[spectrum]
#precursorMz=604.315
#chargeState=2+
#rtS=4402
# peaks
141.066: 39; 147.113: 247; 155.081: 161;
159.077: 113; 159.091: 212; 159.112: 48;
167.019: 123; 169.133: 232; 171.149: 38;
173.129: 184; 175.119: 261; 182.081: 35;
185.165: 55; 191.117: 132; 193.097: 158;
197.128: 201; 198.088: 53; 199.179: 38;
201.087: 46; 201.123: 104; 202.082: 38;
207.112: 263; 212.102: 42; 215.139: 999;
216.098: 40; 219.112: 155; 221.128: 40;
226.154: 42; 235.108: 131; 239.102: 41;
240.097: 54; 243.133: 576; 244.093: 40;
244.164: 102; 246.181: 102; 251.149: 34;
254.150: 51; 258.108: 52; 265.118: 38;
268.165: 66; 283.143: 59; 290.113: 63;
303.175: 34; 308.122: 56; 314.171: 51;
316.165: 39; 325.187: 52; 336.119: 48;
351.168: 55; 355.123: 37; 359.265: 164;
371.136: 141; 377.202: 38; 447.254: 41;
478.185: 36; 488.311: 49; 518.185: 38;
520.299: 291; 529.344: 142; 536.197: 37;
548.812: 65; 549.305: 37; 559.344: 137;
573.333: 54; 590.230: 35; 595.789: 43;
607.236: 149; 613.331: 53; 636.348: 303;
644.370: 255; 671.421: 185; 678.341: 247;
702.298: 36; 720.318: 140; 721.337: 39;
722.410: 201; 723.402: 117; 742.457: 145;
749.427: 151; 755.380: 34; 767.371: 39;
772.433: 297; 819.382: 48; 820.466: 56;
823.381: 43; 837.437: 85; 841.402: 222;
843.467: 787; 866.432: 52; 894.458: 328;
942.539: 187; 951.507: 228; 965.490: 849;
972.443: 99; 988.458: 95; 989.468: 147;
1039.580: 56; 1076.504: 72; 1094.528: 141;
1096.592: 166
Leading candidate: LEAGDYAELVK (confidence 0.99)
Modified residues: none; Elemental formula: C54H86N12O19; Share of listed intensity explained: 32%; Backbone bonds with an ion: 10 of 10; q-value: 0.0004; From protein: Cytoskeleton-associated protein 5 (Ckap5, A0A8I6ALB1); Position in protein: 312-322; Observed mass: 1206.615 Da; Stretches of unproven order: none
Peak labels: 147.113 -> y1; 215.139 -> a2; 240.097 -> int EAG-H2O; 243.133 -> b2; 244.093 -> int AGD; 246.181 -> y2; 258.108 -> int EAG; 314.171 -> b3; 336.119 -> int GDY; 359.265 -> y3; 488.311 -> y4; 559.344 -> y5; 720.318 -> b7; 722.410 -> y6; 837.437 -> y7; 894.458 -> y8; 965.490 -> y9; 1094.528 -> y10

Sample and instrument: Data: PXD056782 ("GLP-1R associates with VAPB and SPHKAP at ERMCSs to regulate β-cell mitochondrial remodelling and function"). The sample was taken from Rattus norvegicus. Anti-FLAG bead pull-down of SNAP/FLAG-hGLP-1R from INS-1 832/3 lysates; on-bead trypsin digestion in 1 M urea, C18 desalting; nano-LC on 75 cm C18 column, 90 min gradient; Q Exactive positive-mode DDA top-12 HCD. Recorded for this sample: material: beta cell line (insulinoma cells); extract: anti-FLAG co-immunoprecipitate, on-bead tryptic digest. Enzymatic digestion was performed using trypsin. For these measurements the instrument was Q Exactive and fragmentation was done by HCD.